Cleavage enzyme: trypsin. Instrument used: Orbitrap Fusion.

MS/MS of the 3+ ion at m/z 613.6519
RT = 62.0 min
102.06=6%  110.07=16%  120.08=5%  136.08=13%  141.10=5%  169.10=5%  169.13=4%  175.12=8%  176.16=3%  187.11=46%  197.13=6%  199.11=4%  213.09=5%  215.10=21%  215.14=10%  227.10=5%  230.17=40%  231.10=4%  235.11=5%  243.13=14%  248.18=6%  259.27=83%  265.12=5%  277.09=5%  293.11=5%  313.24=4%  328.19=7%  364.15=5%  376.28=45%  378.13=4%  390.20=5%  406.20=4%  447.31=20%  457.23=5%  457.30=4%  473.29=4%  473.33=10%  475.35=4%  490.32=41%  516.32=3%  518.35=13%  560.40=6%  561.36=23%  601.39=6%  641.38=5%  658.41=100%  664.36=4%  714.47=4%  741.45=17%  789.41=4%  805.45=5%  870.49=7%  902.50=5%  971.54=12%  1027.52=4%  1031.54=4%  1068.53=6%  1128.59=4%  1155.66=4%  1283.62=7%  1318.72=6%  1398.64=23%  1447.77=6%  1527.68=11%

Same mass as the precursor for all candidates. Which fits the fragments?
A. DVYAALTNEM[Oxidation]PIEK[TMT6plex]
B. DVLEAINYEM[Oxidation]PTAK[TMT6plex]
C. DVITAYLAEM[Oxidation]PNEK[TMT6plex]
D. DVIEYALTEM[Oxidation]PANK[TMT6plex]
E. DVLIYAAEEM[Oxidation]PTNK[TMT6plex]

Best fit: D

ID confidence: 99%
Annotation: Imm-E = 102.06; Imm-Y = 136.08; int. PA-28 = 141.10; int. PA = 169.10; a2 = 187.11; int. LT-18 = 197.13; int. TE-18 = 213.09; b2 = 215.10; int. LT = 215.14; intact tag = 230.17; int. TE = 231.10; int. YA = 235.11; int. IE = 243.13; int. EY-28 = 265.12; int. EM[Oxidation] = 277.09; int. EY = 293.11; b3 = 328.19; int. EYA = 364.15; y1 = 376.28; int. TEM[Oxidation] = 378.13; int. IEY = 406.20; b4 = 457.23; y2-17 = 473.29; y2 = 490.32; y3 = 561.36; y4-17 = 641.38; y4 = 658.41; y5-64 = 741.45; y5 = 805.45; y6-64 = 870.49; y7-64 = 971.54; y9-64 = 1155.66; y10-64 = 1318.72; y11-64 = 1447.77